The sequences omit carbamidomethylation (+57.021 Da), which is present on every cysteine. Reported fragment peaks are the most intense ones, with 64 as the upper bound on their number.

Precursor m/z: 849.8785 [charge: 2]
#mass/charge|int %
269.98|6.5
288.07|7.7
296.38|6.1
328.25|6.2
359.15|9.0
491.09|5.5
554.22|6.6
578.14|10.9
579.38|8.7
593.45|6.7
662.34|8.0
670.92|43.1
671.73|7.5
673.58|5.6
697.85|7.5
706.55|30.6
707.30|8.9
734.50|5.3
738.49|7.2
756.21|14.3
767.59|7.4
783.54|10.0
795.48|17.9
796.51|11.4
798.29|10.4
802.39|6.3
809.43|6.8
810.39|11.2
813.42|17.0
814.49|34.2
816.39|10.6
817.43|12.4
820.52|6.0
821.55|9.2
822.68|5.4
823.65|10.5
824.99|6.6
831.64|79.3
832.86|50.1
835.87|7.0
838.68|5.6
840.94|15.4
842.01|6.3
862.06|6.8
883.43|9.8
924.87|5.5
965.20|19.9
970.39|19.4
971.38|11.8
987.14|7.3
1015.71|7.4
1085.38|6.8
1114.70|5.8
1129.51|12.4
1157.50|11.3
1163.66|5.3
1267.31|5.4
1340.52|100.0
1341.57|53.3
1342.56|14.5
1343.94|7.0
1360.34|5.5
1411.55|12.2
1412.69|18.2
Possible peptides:
1) STVAPDSASSSMSTNEK: secure, 99%
Elemental formula: C66H111N19O31S
Calculated mass: 1697.7414 Da
Precursor mass error: +0.6 ppm
Bonds covered: 6 of 16
Species: Ceratopteris richardii
Neutral mass: 1697.742 Da
Specificity: one end was not made by the enzyme
Residues whose order the peaks leave open: S1-V3, P5-A8, S10-M12, T14-K17
Peaks accounted for: [(491.09, "y4"), (578.14, "y5 +S"), (883.43, "y8 +SSM"), (970.39, "y9 +S"), (1340.52, "y13"), (670.92, "y13 2+"), (1411.55, "y14 +A"), (706.55, "y14 2+"), (288.07, "b3 +STV"), (359.15, "b4 +A"), (816.39, "b9"), (269.98, "b3-H2O"), (554.22, "b6-NH3"), (798.29, "b9-H2O"), (840.94, "parent-H2O 2+"), (971.38, "y9 M+1"), (1341.57, "y13 M+1")]

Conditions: Species: Ceratopteris richardii. Sample details: run type: fraction series; material: frond extract; extract: native extract, size exclusion chromatography. Digestion: trypsin. Mass spectrometer used: Orbitrap Fusion. The fragment scans are low resolution (about ±0.5 m/z).